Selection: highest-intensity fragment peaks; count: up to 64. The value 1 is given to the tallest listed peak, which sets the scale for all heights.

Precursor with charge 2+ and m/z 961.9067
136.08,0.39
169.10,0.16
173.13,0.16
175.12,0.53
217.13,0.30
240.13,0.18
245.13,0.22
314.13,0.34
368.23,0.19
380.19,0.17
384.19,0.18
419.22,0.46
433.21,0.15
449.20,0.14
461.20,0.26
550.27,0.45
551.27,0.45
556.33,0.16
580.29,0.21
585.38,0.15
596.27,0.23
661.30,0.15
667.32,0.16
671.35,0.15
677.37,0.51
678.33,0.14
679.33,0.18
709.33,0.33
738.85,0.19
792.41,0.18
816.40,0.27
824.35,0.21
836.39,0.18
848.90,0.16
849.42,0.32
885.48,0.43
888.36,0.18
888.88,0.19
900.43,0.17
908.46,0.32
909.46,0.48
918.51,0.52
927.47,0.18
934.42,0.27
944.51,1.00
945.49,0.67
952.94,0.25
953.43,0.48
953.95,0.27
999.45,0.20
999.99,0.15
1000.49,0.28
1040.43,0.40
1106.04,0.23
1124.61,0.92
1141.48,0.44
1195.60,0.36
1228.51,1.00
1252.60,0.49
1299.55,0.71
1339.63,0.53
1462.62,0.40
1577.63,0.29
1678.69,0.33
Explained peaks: 136.08 -> imm(Y), 175.12 -> y1+, 217.13 -> a2+, 245.13 -> b2+, 314.13 -> internal PTD, 433.21 -> y4+, 461.20 -> b4+, 580.29 -> y5+, 709.33 -> y6+, 824.35 -> y7+, 1040.43 -> y9+, 1141.48 -> y10+, 1228.51 -> y11+, 1299.55 -> y12+, 1462.62 -> y13+, 1577.63 -> y14+, 1678.69 -> y15+
Rank 1: FPTDYASTSEDEFGSNR [almost certain]
Modifications: none
Formula: C82H115N21O33
Theoretical neutral mass: 1921.7966 Da
Backbone bonds with an ion: 12 of 16
Species: Homo sapiens
Observed mass: 1921.799 Da

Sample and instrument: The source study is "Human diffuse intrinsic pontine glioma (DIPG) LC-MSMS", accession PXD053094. Taxonomy: Homo sapiens. Sample conditions: material: anti-Flag immunoprecipitate from whole-cell lysate; extract: Flag affinity pull-down, SDS-PAGE gel bands. Protease: trypsin. Mass spectrometer Q Exactive HF, fragmentation HCD.